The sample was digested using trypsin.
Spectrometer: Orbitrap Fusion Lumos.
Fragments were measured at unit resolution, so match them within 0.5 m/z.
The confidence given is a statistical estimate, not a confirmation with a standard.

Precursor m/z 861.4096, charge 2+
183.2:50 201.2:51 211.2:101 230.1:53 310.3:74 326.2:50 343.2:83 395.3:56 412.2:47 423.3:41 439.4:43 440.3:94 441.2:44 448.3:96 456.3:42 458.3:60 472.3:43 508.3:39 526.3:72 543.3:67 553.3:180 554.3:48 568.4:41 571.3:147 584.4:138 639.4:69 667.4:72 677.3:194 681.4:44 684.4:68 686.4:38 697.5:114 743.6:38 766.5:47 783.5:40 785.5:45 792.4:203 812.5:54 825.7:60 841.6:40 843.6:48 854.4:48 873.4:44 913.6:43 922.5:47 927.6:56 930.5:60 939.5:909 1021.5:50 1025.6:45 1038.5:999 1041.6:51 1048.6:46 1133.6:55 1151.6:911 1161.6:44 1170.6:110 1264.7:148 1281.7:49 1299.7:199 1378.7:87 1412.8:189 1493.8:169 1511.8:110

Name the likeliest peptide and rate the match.
EVDNLLVFDNDSWR (very high, 99%)

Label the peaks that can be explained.
y3 +SWR 448.3 | y5 +ND 677.3 | y6 +D 792.4 | y7 +F 939.5 | y8 +V 1038.5 | y9 +L 1151.6 | y10 +L 1264.7 | y11 +N 1378.7 | y12 +D 1493.8 | b4 458.3 | b5 +L 571.3 | b6 +L 684.4 | b7 +V 783.5 | b8 +F 930.5 | y2-18 343.2 | y8-17 1021.5 | y9-18 1133.6 | b2-18 211.2 | b3-18 326.2 | b4-18 440.3 | b5-18 553.3 | b6-17 667.4 | b7-17 766.5 | b8-17 913.6 | a2 201.2 | a5 543.3

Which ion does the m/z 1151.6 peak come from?
m/z 1151.6 is identified as y9, representing the last 9 residues (LVFDNDSWR), charge 1+.

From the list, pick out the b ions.
b4, b5, b6, b7 and b8.